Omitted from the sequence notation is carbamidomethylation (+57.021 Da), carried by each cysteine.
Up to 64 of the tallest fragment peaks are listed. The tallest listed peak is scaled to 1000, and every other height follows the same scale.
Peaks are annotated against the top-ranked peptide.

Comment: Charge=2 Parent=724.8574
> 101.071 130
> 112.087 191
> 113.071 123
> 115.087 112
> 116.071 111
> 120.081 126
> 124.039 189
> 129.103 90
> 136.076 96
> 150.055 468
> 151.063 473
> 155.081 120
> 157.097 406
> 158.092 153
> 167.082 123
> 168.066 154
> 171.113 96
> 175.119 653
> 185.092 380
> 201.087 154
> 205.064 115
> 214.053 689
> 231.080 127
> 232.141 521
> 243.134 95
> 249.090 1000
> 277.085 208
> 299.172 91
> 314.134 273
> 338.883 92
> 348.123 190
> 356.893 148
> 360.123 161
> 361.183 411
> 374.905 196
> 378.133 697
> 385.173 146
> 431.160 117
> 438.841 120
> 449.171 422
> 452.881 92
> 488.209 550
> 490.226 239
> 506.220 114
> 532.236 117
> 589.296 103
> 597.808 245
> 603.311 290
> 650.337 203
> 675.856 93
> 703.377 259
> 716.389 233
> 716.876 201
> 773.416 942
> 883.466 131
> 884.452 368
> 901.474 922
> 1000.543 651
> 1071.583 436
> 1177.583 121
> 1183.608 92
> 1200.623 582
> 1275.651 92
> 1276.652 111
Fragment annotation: 175.119 y1 +R, 232.141 y2 +G, 361.183 y3 +Q[Deamidated], 490.226 y4 +E, 603.311 y5 +L, 716.389 y6 +L, 773.416 y7 +G, 901.474 y8 +Q, 1000.543 y9 +V, 1071.583 y10 +A, 1200.623 y11 +E, 249.090 b2 +TM[Oxidation], 378.133 b3 +E, 449.171 b4 +A, 158.092 y1-NH3, 883.466 y8-H2O, 884.452 y8-NH3, 185.092 b2-CH4SO, 231.080 b2-H2O, 314.134 b3-CH4SO, 360.123 b3-H2O, 385.173 b4-CH4SO, 431.160 b4-H2O, 171.113 internal AV, 201.087 internal EA, 243.134 internal LE, 277.085 internal M[Oxidation]E, 299.172 internal AVQ, 348.123 internal M[Oxidation]EA, 101.071 immonium Q, 112.087 immonium R-NH3
Candidates, best first:
#1 TM[Oxidation]EAVQGLLEQ[Deamidated]GR, 99%
Calculated monoisotopic mass: 1447.6977 Da
Error: +1.8 ppm
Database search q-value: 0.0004
Protein's organism: Rattus norvegicus
Observed mass: 1447.700 Da
Residues whose order the peaks leave open: T1-M2

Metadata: Species of origin: Rattus norvegicus. Scent marks, urine or clitoral gland extracts diluted in 25 mM ammonium bicarbonate, in-solution trypsin digestion; nanoLC C18 (50 cm) 3-40% acetonitrile gradient, Q Exactive or Q Exactive HF, DDA top-10 HCD, label-free quantification. The digest was prepared with trypsin.